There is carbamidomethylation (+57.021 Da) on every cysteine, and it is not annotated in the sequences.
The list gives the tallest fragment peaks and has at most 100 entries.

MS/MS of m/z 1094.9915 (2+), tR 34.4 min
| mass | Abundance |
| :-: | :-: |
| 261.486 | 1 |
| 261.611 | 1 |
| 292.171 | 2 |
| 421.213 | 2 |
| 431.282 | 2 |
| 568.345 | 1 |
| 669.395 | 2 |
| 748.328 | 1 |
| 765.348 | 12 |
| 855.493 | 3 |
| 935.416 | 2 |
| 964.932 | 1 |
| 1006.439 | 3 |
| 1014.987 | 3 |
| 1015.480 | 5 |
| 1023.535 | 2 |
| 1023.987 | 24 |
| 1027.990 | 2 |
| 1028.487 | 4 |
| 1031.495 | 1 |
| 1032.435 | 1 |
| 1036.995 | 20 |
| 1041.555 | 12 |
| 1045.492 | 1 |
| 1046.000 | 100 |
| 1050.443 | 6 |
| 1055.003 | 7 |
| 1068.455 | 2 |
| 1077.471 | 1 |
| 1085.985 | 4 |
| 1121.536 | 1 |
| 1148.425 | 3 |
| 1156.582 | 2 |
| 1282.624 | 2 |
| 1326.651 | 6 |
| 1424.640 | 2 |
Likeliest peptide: R(+6.02)EEQTDTS(+79.97)DGESVTHHIR(+6.02) (60%); alternatively R(+6.02)EEQTDT(+79.97)SDGESVTHHIR(+6.02) (35%)
Protein match: Guanine nucleotide-binding protein-like 1 (GNL1, P36915)
Species: Homo sapiens
Ion assignments, taking the likeliest candidate:
ion	m/z
y3	431.28
y4	568.35
y5	669.40
y7	855.49
y9	1041.56
y10	1156.58
y12	1424.64
b2	292.17
b3	421.21
b6	765.35
b9	1148.43
y9-H2O	1023.54
y12-H3PO4	1326.65
y17-H3PO4 2+	964.93
b6-NH3	748.33
b8-H3PO4	935.42
b9-H3PO4	1050.44
precursor-H3PO4 2+	1046.00
precursor-H2O 2+	1085.99

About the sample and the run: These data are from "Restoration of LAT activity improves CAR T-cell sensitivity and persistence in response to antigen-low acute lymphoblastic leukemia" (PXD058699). Sample species: Homo sapiens. The sample: strain: Jurkat (CD22BBz CAR clone) co-incubated with NALM6; material: cells; time: 15 min co-incubation; extract: phosphopeptides (TiO2 and Fe-NTA enrichment); fraction: high pH fraction 11. The protease used was trypsin. Setup: Q Exactive HF-X, HCD.